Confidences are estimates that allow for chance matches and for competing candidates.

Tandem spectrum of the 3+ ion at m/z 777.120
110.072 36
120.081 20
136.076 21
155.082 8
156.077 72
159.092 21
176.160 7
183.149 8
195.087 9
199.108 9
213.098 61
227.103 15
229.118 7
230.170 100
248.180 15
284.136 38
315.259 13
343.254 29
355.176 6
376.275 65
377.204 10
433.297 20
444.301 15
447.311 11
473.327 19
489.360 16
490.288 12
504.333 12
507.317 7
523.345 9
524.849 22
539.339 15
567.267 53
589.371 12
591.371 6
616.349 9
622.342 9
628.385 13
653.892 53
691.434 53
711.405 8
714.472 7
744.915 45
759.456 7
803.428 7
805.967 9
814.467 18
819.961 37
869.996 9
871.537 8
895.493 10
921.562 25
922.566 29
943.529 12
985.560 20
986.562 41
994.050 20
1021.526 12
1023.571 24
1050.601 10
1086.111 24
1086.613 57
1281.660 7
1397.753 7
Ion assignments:
230.170,tag ion
376.275,y1
691.434,y4
653.892,y7++
819.961,b10++
343.254,b1
1023.571,b7
524.849,y5++
994.050,y13++
120.081,immonium F
444.301,b2
315.259,a1
589.371,y6++
943.529,y12++
895.493,b12-NH3++
523.345,y2
616.349,EEK(tmt) internal
869.996,y11++
711.405,y8++
1281.660,b9
591.371,b3
Ranking: {"(tmt)-LTFGFIDEEK(tmt)PAFK(tmt)": 0.99}
Calculated mass: 2328.3338 Da
Intensity explained: 38%
Bonds covered: 10 of 13
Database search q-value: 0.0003
Source protein: Branched-chain amino acid ABC transporter substrate-binding protein (DQK91_04950, A0A6P1ZNW6)
Observed mass: 2328.338 Da
Termini: one end was not made by the enzyme
Order not fixed by the main ion series: G4-I6, P11-A12

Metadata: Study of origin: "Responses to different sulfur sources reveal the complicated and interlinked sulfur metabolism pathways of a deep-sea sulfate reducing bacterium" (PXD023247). Species sampled: Oceanidesulfovibrio marinus. Experimental condition: run type: fraction series; strain: CS1; material: cells. Cleavage enzyme: trypsin. Mass spectrometer Q Exactive Plus, fragmentation HCD.